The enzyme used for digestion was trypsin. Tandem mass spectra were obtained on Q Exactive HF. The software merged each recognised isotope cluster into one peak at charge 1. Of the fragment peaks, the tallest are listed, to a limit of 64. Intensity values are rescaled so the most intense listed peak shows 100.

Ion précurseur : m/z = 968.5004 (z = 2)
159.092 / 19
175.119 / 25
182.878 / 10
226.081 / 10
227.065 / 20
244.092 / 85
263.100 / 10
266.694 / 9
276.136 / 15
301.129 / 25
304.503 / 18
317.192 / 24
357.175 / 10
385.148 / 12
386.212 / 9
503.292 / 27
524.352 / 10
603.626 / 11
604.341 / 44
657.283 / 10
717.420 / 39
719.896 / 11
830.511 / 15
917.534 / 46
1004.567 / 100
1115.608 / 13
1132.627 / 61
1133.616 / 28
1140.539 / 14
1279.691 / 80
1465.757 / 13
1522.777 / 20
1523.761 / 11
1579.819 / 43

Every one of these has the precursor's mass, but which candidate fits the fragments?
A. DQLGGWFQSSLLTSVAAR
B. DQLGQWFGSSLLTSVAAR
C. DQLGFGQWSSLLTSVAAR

Result: A, DQLGGWFQSSLLTSVAAR.

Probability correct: 0.99
Fragment ions: 159.092: W immonium, 175.119: y1, 226.081: b2-H2O, 227.065: b2-NH3, 244.092: b2, 276.136: internal FQ, 301.129: internal GGW, 317.192: y3, 357.175: b3, 503.292: y5, 604.341: y6, 717.420: y7, 830.511: y8, 917.534: y9, 1004.567: y10, 1115.608: y11-NH3, 1132.627: y11, 1279.691: y12, 1465.757: y13, 1522.777: y14, 1579.819: y15